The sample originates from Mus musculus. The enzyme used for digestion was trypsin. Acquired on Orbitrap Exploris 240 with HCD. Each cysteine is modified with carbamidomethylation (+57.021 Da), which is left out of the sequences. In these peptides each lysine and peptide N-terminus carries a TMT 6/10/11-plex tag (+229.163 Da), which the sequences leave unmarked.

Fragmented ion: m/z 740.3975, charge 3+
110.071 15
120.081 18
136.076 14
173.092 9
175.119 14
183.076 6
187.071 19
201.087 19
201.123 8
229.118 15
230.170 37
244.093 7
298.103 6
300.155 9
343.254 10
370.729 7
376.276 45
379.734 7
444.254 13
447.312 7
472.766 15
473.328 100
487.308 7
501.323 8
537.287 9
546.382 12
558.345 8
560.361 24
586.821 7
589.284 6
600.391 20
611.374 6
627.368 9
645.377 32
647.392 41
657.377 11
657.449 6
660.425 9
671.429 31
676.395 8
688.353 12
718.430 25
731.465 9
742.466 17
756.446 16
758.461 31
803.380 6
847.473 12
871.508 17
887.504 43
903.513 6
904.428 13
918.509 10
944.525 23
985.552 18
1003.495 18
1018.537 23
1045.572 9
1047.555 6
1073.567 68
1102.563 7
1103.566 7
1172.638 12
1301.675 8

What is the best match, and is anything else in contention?
ASLGSLEGEVEAEASSPK - 99%

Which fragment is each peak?
mz,ion
376.28,y1
473.33,y2
560.36,y3
647.39,y4
718.43,y5
847.47,y6
918.51,y7
1047.56,y8
501.32,b3
558.35,b4
645.38,b5
758.46,b6
887.50,b7
944.53,b8
1073.57,b9
1172.64,b10
1301.68,b11
627.37,b5-18
1045.57,a9
173.09,internal EA-28
183.08,internal EA-18
187.07,internal EG
201.09,internal EA
201.12,internal SL
229.12,internal EV
300.16,internal LEG
230.17,whole tag